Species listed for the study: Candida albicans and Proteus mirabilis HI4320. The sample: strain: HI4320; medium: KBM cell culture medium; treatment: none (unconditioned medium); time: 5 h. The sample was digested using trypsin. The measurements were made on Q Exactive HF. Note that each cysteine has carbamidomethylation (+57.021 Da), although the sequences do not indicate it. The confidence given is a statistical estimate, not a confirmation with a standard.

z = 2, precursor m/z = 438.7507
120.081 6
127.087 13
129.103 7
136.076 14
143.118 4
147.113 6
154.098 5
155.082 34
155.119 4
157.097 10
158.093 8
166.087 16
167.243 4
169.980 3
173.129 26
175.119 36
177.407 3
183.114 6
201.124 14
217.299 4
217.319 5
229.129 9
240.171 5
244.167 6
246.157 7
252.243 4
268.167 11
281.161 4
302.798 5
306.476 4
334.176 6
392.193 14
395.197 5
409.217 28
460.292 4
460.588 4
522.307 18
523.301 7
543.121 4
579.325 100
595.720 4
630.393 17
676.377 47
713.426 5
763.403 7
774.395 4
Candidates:
- ISPGIYAR [99%]
PTMs: none
Backbone bonds with an ion: 7 of 7
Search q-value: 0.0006
Protein's organism: Proteus mirabilis
Specificity: one end was not made by the enzyme
Order not shown by the fragments: none
Interpreted peaks: internal PG-CO 127.087 | immonium Y 136.076 | internal PG 155.082 | y1-NH3 158.093 | a2 173.129 | y1 175.119 | b2-H2O 183.114 | b2 201.124 | y2-NH3 229.129 | y2 246.157 | internal PGI 268.167 | internal GIY 334.176 | y3-NH3 392.193 | y3 409.217 | y4 522.307 | y5 579.325 | y6 676.377 | y7 763.403